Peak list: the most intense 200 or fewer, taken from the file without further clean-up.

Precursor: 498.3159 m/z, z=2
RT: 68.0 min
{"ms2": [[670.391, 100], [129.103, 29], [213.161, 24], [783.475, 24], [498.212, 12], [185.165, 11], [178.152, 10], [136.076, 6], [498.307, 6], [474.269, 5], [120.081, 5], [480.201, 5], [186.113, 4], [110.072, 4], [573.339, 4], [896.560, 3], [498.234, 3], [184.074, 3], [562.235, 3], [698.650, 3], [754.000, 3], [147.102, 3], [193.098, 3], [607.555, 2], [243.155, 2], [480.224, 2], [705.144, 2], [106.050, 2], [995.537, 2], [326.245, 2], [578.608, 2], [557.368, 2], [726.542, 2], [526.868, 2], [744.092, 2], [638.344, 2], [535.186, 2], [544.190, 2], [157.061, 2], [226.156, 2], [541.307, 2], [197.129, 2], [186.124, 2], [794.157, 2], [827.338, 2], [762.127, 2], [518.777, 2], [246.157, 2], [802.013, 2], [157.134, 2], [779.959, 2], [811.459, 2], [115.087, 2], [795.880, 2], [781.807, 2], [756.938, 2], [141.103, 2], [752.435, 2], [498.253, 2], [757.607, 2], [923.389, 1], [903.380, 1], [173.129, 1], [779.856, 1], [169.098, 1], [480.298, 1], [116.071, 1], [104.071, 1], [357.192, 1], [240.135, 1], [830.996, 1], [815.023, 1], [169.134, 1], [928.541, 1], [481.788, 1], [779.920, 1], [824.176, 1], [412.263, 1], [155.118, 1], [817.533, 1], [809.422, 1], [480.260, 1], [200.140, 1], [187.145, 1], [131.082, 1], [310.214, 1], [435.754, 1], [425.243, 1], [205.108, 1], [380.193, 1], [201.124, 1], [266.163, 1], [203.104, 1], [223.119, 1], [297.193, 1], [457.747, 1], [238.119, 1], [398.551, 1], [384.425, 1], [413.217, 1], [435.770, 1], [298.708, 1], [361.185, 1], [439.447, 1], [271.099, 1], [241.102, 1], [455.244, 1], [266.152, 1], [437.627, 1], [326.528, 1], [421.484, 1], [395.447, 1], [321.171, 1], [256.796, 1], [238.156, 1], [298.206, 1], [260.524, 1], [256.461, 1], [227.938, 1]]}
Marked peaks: 246.157 y2 | 361.185 y3 | 474.269 y4 | 573.339 y5 | 670.391 y6 | 783.475 y7 | 896.560 y8 | 213.161 b2 | 326.245 b3 | 185.165 a2 | 169.134 PV-CO internal | 197.129 PV internal | 310.214 LPV internal | 425.243 PVLD internal
Sequence: VLLPVLDRA
Reliability: confident, 99%
Chemical formula: C46H82N12O12 | Precursor error: -0.3 ppm | Explained intensity: 45% | Backbone bonds with an ion: 7 of 8 | From protein: Complement factor D (CFD, P00746) | Location: 169-177

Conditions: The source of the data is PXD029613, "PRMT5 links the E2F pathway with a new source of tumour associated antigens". The sample under study is from Homo sapiens. Immunopeptidomics of HLA class I peptides from HCT116 colon cancer cells treated with the PRMT5 inhibitor T1-44 or DMSO vehicle. The aim is to find retained-intron-derived peptides presented on MHC class I after PRMT5 inhibition. Recorded for this sample: strain: HCT116; material: colon cancer cells. Data were acquired on peptides that had not been treated with a protease. Note that the instrument was Orbitrap Fusion Lumos.